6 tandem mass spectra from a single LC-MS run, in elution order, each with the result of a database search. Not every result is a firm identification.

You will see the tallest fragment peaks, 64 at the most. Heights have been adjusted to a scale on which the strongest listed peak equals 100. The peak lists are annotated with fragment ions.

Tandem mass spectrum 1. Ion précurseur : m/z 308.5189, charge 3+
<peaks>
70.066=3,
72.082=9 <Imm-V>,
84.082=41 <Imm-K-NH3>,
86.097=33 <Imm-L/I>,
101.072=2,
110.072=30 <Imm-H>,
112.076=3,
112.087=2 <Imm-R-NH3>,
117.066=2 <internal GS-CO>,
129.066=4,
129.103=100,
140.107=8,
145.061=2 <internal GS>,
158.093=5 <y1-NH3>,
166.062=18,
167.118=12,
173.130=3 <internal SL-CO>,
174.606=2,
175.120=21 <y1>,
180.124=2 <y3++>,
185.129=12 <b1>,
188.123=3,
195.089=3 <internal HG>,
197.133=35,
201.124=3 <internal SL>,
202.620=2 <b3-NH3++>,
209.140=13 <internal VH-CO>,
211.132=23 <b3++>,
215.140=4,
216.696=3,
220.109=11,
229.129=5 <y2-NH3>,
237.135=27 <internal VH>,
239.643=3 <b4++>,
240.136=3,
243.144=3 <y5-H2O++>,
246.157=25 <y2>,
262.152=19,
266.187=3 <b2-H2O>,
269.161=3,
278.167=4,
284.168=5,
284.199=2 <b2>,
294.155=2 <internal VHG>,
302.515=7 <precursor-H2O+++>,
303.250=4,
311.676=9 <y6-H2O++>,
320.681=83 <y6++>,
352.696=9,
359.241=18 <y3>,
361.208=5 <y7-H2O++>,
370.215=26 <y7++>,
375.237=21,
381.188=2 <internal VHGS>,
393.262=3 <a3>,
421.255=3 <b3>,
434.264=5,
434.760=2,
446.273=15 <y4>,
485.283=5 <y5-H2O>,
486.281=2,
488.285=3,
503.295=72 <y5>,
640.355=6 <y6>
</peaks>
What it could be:
* [+56.0262]-KVHGSLAR (80%)
* K[+56.0262]VHGSLAR (10%)

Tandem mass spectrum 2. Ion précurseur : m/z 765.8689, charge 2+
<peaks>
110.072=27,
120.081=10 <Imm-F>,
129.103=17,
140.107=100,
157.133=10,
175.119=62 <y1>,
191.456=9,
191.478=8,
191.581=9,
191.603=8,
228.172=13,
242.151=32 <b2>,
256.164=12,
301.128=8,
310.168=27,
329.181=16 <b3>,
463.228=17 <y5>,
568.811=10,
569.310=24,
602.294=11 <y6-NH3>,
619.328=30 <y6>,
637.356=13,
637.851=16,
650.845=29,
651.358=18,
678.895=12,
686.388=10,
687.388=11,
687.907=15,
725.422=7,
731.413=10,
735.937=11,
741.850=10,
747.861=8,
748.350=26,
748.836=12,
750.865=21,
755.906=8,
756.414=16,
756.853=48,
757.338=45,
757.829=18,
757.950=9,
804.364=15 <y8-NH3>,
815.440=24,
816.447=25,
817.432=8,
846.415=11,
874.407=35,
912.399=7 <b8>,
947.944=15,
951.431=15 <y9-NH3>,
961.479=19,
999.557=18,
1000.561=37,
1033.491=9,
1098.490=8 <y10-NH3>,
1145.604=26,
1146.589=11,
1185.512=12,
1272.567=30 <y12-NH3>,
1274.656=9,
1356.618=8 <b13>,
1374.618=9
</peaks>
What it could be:
* GK[+56.0262]SSFFSDRGSGSR (40%)

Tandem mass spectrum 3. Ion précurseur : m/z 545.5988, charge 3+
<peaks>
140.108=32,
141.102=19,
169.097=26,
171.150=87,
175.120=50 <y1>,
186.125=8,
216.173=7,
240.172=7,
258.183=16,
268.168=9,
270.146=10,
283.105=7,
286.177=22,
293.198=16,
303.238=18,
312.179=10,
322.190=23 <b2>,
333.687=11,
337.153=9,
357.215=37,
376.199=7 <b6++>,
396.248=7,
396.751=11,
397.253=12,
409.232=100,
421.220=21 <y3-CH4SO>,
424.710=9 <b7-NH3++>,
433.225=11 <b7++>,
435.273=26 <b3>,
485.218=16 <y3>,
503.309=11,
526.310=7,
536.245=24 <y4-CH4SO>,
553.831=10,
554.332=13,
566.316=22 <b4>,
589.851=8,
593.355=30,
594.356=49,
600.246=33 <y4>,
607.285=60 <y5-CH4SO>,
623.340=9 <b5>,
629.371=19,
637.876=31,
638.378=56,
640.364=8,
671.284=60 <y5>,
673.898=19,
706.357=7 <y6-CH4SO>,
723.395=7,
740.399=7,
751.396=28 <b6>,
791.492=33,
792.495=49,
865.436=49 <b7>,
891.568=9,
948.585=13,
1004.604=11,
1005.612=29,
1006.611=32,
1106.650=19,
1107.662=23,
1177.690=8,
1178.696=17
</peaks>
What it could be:
* K[+56.0262]HIMGQNVADYM[+15.9949]R (90%)
Elemental formula: C69H111N21O21S2 | Mass error: +2.5 ppm | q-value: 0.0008 | Order taken from the database: K1-H2, Y11-M12

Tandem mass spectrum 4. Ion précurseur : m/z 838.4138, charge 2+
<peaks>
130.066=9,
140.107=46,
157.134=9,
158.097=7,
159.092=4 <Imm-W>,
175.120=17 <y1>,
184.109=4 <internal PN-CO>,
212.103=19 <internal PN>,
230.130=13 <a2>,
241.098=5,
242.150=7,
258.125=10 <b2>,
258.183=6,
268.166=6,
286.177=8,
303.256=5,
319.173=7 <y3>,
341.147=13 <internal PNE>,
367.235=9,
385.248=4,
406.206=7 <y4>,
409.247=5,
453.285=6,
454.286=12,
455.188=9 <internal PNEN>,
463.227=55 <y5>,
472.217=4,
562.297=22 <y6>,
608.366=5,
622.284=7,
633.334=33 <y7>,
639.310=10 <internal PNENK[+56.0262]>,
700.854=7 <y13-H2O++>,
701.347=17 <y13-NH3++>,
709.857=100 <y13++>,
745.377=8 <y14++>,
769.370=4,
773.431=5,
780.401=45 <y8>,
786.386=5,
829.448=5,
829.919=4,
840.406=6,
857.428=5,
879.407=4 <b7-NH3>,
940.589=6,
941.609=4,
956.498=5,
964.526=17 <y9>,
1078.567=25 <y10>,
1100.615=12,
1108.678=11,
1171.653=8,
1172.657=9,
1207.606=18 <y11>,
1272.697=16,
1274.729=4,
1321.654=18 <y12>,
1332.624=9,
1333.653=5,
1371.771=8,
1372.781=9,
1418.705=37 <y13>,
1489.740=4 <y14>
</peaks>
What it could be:
* WAPNENK[+56.0262]FAVGSGSR (90%)
Elemental formula: C74H110N22O23 | Mass error: +1.0 ppm | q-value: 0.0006 | Order taken from the database: G13-S14

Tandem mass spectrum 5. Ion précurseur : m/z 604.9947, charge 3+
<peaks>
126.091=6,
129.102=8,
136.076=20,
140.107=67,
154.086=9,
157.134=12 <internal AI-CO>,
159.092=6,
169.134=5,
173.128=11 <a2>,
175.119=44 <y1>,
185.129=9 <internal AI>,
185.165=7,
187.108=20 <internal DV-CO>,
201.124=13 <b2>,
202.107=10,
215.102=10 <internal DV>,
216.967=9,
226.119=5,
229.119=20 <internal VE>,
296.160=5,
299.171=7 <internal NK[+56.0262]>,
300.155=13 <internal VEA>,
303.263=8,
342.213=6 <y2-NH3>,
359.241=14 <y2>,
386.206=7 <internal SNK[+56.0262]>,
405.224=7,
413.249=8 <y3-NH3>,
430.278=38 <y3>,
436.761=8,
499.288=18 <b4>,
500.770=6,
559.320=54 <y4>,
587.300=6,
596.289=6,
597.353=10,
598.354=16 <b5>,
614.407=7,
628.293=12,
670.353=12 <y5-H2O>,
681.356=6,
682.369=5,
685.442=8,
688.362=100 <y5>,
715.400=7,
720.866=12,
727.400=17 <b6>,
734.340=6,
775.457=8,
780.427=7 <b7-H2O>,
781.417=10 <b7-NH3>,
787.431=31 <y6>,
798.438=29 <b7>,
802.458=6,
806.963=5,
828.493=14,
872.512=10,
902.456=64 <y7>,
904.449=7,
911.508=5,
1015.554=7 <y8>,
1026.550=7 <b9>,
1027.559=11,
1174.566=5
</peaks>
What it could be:
* LSNK[+56.0262]VEAIDVEEAK[+56.0262]R (85%)
Elemental formula: C78H133N21O28 | Mass error: -0.3 ppm | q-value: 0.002 | Order taken from the database: L1-S2, N3-K4

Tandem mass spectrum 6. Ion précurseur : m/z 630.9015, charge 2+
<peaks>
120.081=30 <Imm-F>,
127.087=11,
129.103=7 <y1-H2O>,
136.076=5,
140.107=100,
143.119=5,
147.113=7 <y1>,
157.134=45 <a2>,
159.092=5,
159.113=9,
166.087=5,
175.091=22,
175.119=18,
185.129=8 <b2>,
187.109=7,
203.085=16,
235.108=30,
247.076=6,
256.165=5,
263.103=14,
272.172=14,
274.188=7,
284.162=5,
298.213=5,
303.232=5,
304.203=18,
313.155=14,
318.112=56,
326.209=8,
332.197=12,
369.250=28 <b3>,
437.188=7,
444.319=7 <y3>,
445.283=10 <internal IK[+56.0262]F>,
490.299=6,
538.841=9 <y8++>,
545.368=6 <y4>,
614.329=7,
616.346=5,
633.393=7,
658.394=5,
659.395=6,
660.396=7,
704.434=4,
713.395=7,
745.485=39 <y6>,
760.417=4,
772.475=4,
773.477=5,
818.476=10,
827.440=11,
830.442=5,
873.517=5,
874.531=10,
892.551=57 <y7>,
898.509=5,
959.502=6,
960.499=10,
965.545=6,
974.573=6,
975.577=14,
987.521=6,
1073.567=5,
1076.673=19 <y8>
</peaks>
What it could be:
* AIK[+56.0262]FLSTK[+56.0262]LK (85%)
Elemental formula: C61H105N13O15 | Mass error: +2.5 ppm | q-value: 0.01 | Order taken from the database: A1-I2, L5-S6, K8-L9

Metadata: organism=Homo sapiens. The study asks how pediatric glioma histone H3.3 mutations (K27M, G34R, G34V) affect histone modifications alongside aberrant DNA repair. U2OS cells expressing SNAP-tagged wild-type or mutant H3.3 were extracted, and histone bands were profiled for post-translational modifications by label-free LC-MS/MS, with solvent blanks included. Proteins were proteolysed with trypsin. MS2 spectra: HCD, acquired on Q Exactive HF.